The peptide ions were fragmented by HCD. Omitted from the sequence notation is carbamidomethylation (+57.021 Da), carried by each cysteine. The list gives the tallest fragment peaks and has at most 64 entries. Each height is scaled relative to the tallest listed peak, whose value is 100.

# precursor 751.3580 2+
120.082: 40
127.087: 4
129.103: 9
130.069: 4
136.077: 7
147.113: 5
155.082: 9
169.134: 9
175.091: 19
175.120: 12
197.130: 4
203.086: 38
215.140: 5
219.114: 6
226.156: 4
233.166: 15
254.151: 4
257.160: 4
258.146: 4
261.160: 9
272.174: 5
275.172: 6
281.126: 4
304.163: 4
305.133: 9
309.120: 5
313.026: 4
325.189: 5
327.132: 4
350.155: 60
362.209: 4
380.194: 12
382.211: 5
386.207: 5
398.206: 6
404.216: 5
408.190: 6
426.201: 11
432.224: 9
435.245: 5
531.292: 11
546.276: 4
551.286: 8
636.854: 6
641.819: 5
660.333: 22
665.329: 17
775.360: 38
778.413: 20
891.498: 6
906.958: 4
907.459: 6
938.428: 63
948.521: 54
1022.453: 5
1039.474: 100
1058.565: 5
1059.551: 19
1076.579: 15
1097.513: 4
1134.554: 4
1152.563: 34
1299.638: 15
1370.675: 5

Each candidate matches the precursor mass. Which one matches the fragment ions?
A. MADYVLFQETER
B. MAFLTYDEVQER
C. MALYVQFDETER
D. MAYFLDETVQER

MAFLTYDEVQER, choice B.

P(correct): 99%
Fragment assignments:
120.082,imm F
136.077,imm Y
175.091,a2
175.120,y1
197.130,internal-LT-H2O
203.086,b2
215.140,internal-LT
219.114,internal-AF
233.166,internal-FL-CO
261.160,internal-FL
304.163,y2
350.155,b3
362.209,internal-FLT
432.224,y3
531.292,y4
546.276,b5-H2O
660.333,y5
775.360,y6
938.428,y7
1022.453,y8-NH3
1039.474,y8
1134.554,y9-H2O
1152.563,y9
1299.638,y10
1370.675,y11